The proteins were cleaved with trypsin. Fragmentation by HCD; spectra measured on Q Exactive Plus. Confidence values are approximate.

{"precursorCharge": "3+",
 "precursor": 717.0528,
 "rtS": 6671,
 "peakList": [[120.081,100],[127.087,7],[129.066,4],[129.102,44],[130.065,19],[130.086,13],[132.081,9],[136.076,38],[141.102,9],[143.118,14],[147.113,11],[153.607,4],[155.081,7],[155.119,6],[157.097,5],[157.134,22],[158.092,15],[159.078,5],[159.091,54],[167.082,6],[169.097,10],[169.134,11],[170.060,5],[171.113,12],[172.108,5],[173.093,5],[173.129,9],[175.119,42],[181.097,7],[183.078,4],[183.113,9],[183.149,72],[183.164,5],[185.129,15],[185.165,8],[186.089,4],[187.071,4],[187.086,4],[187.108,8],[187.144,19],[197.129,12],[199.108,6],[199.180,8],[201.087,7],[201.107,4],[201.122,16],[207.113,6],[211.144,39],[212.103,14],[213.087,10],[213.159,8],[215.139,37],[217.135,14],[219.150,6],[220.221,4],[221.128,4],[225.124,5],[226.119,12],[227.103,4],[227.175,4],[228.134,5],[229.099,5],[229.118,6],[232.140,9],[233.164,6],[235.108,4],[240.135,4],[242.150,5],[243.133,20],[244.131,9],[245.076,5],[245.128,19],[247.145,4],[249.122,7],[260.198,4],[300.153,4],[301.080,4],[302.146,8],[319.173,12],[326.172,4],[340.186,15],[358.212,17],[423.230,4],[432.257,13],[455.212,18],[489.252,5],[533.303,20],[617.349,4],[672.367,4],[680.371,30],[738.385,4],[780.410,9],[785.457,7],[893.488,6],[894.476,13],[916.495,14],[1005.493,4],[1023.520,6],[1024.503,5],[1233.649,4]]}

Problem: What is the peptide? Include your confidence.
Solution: AIDKPFLMPIEDVFTISGR [99%]

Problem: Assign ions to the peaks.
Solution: 120.081 [immonium F] | 175.119 [y(1)] | 680.371 [y(6)] | 157.134 [a(2)] | 533.303 [y(5)] | 455.212 [PIED internal] | 358.212 [PFL internal] | 158.092 [y(1)-17] | 185.129 [b(2)] | 340.186 [PIE internal] | 916.495 [b(8)] | 894.476 [y(8)] | 432.257 [y(4)] | 319.173 [y(3)] | 232.140 [y(2)] | 302.146 [y(3)-17] | 785.457 [b(7)] | 1023.520 [y(9)] | 489.252 [PFLM internal] | 300.153 [b(3)] | 672.367 [b(6)] | 1233.649 [y(11)] | 1005.493 [y(9)-18]

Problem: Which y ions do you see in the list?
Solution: y1, y2, y3, y4, y5, y6, y8, y9 and y11.

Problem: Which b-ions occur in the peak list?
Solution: b2, b3, b6, b7 and b8.

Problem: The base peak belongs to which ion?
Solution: At m/z 120.081: immonium F, corresponding to the immonium ion of phenylalanine.